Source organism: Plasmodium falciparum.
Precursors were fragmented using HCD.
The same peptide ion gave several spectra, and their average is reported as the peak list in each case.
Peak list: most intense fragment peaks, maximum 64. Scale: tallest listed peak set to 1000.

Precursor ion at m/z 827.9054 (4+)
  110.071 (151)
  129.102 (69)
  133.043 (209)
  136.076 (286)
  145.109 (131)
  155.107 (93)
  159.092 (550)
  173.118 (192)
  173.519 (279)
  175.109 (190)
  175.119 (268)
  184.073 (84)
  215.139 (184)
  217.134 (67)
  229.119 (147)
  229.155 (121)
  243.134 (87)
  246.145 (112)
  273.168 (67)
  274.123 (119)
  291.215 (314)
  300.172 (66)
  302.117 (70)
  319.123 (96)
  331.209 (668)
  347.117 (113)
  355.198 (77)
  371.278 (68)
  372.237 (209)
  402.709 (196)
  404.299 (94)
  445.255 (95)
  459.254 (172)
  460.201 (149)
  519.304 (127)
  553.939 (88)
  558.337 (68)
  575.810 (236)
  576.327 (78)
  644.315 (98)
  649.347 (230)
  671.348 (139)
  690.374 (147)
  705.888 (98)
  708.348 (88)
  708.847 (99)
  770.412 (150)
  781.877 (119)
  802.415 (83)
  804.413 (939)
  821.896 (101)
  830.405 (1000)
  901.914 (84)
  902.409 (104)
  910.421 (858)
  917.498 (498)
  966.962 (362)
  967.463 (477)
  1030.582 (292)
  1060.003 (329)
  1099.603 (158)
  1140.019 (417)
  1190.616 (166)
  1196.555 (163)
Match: (+144.10)-QVFGNNILC(+57.02)WLC(+57.02)PFQC(+57.02)VSNRPAGDGVR
Reliability: very high
Modified residues: an iTRAQ 4-plex tag on the N-terminus, carbamidomethylation on C9, carbamidomethylation on C12 and carbamidomethylation on C16 | Explained intensity: 69% | Cleavages seen: 18 of 26
Peak annotations: 133.043 (immonium C(cam)) | 145.109 (tag ion) | 159.092 (immonium W) | 175.119 (y1) | 273.168 (b1) | 274.123 (internal LC(+57.02)) | 300.172 (internal WL) | 319.123 (internal C(+57.02)W-CO) | 331.209 (y3) | 347.117 (internal C(+57.02)W) | 372.237 (b2) | 460.201 (internal LC(+57.02)W) | 519.304 (b3) | 553.939 (y15^3+) | 576.327 (b4) | 644.315 (y12^2+) | 671.348 (y7) | 690.374 (b5) | 708.348 (y13^2+) | 708.847 (y13^2+ 13C) | 781.877 (y14^2+) | 804.413 (b6) | 821.896 (y15-NH3^2+) | 830.405 (y15^2+) | 901.914 (y16-NH3^2+) | 902.409 (y16-NH3^2+ 13C) | 910.421 (y16^2+) | 917.498 (b7) | 966.962 (y17^2+) | 967.463 (y17^2+ 13C) | 1030.582 (b8) | 1060.003 (y18^2+) | 1140.019 (y19^2+) | 1190.616 (b9) | 1196.555 (y20^2+)